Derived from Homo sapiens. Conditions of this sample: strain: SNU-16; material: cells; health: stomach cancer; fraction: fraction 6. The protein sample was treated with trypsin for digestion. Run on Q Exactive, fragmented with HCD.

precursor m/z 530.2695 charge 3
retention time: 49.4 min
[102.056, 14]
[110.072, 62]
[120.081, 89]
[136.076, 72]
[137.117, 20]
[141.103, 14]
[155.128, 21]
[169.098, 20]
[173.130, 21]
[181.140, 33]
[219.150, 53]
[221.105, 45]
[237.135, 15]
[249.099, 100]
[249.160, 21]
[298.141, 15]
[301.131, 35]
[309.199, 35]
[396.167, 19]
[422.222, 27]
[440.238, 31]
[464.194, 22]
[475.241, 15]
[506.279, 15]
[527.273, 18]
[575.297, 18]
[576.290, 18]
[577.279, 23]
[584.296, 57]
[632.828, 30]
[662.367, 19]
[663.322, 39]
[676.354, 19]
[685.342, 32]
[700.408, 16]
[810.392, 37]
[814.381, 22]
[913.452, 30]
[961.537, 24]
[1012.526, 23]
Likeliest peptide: IYYHVVETGSMGAR[Label:13C(6)]
Chance of being right: 0.99
Molecular formula: C64[13C]6H107N19O21S
Theoretical neutral mass: 1587.7811 Da
Intensity explained: 47%
Bond coverage: 10 of 13
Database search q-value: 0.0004
Protein: Transmembrane 9 superfamily member 2 (TM9SF2, Q99805)
Location: 216-229
Peaks accounted for: 102.056 imm E; 110.072 imm H; 136.076 imm Y; 181.140 y1; 237.135 int. HV; 249.160 a2; 301.131 int. YH; 309.199 y3; 440.238 y4; 464.194 int. YYH; 527.273 y5; 575.297 y11 2+; 577.279 b4; 584.296 y6; 676.354 b5; 685.342 y7; 814.381 y8; 913.452 y9; 1012.526 y10